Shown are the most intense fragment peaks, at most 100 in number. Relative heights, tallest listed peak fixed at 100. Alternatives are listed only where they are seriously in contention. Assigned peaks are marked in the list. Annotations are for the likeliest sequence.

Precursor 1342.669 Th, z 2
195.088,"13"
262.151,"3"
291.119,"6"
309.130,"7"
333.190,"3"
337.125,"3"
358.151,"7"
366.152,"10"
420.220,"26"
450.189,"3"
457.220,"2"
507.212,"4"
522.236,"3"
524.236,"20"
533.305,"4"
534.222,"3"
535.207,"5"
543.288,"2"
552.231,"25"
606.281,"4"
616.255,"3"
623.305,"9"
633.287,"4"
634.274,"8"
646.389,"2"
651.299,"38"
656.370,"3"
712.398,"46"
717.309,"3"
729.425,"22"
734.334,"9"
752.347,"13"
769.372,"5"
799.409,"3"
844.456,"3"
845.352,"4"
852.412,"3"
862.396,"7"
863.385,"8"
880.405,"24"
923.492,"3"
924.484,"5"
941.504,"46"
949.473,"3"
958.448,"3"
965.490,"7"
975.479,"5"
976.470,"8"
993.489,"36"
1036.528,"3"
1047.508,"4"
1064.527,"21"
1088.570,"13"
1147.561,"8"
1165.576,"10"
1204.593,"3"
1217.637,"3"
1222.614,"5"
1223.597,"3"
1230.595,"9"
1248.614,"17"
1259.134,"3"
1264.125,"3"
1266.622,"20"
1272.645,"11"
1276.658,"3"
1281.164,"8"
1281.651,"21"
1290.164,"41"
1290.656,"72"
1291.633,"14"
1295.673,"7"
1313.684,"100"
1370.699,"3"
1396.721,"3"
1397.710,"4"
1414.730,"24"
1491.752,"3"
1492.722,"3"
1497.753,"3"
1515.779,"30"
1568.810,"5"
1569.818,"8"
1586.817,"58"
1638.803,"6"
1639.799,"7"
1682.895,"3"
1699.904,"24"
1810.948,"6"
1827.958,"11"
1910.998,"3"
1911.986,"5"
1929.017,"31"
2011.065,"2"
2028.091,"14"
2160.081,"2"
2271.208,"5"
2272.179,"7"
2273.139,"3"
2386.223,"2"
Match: no reliable match

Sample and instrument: Species sampled: Homo sapiens. The proteins had been digested by trypsin. Setup: Q Exactive HF, HCD.